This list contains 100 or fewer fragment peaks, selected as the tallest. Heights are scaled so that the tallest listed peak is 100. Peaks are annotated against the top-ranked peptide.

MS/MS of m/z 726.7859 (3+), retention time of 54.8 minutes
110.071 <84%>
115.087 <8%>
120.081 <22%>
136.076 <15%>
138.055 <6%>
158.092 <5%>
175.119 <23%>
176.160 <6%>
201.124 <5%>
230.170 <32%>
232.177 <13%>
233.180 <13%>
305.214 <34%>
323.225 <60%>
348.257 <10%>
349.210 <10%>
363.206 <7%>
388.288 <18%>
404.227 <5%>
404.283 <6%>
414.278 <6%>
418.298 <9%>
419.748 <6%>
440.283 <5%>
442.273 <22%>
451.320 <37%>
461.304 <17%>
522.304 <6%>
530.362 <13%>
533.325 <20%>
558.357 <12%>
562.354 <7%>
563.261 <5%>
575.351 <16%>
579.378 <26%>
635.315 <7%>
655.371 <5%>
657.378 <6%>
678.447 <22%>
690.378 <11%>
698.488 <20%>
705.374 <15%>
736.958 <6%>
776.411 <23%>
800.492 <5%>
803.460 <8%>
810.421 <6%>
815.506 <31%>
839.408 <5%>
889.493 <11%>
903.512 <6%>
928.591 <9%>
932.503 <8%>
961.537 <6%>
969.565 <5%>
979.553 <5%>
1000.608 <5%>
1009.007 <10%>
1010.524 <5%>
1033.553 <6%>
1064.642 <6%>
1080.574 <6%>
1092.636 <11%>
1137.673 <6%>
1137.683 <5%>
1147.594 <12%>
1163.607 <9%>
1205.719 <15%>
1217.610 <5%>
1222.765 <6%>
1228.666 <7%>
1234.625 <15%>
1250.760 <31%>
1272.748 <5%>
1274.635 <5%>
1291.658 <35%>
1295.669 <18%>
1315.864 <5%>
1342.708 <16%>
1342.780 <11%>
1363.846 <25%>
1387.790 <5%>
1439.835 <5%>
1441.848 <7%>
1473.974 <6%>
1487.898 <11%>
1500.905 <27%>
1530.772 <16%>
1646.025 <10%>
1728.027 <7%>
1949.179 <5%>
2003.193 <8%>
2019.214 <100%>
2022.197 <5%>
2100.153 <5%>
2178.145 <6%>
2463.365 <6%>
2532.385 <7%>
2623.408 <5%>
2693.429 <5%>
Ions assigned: y1 = 451.320, y2 = 579.378, y3 = 678.447, y4 = 815.506, y5 = 928.591, y7 = 1473.974, y9 = 1646.025, b1 = 418.298, b2 = 533.325, b4 = 705.374, b5 = 1137.673, b6 = 1250.760, b7 = 1363.846, b8 = 1500.905, b9^2 = 800.492, b10 = 1728.027, a3 = 562.354, a6 = 1222.765, immonium H = 110.071, whole tag = 305.214
Suggested sequence: [+304.2071]-LDGDK[+304.2071]LIHVQK[+304.2071]
Est. probability: 99%
Runners-up: none close
Modifications: a TMTpro tag on the N-terminus, a TMTpro tag on K5 and a TMTpro tag on K11; Theoretical neutral mass: 2177.3354 Da; Error: +0.2 ppm; Bond coverage: 9 of 10; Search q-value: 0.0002; Observed mass: 2177.336 Da

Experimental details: organism=Rattus norvegicus. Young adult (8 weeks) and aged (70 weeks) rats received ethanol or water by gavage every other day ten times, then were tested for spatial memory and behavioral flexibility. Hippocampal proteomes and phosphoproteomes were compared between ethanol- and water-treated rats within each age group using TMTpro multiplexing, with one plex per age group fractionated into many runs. The digest was prepared with trypsin. Data acquired on Q Exactive HF.